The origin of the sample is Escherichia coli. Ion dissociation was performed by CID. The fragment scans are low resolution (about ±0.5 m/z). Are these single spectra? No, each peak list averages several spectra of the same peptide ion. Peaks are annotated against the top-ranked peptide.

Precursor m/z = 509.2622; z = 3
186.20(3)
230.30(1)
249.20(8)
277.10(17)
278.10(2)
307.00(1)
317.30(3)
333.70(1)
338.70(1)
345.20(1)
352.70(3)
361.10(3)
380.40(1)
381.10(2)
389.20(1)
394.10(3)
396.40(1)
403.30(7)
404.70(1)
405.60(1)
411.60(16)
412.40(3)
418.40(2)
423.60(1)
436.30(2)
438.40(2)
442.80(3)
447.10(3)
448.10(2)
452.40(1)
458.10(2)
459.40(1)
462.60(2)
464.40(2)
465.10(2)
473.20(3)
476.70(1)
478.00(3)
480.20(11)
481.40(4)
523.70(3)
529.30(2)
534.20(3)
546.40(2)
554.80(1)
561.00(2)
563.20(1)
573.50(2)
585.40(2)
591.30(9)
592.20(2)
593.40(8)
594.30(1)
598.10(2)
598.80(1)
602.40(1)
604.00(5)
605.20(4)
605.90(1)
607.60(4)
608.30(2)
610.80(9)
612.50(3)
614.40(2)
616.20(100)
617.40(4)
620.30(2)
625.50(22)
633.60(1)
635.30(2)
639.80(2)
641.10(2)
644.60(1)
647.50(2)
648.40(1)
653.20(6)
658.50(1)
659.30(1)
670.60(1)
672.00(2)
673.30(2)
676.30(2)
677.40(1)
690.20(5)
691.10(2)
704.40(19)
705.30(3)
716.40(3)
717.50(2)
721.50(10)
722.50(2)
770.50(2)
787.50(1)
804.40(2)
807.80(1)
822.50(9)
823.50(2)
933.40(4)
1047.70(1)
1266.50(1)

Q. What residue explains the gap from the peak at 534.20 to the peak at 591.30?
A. A difference of 57.10 is observed; it matches glycine (G), residue mass 57.02.

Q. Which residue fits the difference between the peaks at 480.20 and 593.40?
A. The gap amounts to 113.20; the matching residue is leucine or isoleucine (L/I) at residue mass 113.08.

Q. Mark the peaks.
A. [(317.30, "y3 +GLK"), (480.20, "y4 +Y"), (593.40, "y5 +L"), (721.50, "y6 +Q"), (822.50, "y7 +T"), (411.60, "y7++"), (625.50, "y11++"), (277.10, "b2 +FE"), (534.20, "b4 +PC[Carbamidomethyl]"), (591.30, "b5 +G"), (933.40, "b8 +LTQ"), (523.70, "b9++ +L"), (616.20, "y11-H2O++"), (249.20, "a2"), (704.40, "b6 or y6-NH3"), (481.40, "y4 isotope"), (592.20, "b5 isotope"), (594.30, "y5 isotope"), (722.50, "y6 isotope"), (823.50, "y7 isotope")]

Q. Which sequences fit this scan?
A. FEPC[Carbamidomethyl]GLTQLYGLK
P(correct): 99%

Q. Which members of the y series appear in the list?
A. y3, y4, y5, y6, y7 and y11.